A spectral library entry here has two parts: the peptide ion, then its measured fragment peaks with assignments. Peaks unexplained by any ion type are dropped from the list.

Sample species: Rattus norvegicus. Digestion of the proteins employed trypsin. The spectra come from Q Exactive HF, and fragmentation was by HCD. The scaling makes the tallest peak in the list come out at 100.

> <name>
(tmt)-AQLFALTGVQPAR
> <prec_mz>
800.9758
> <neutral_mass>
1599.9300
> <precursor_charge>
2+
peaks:
> 101.072  20 imm Q
> 120.081  30 imm F
> 175.119  41 y1
> 230.171  100 cleaved tag
> 273.213  16 a1
> 301.209  45 b1
> 326.183  36 y3-NH3
> 343.210  23 y3
> 429.266  52 b2
> 542.349  38 b3
> 689.424  31 b4
> 728.404  16 y7
> 760.456  35 b5
> 792.466  26 p-NH3++
> 873.538  18 b6
> 912.510  16 y9
> 1059.599  39 y10
> 1172.665  18 y11
> 1258.726  22 b10
> 1300.743  27 y12
Probability: 0.99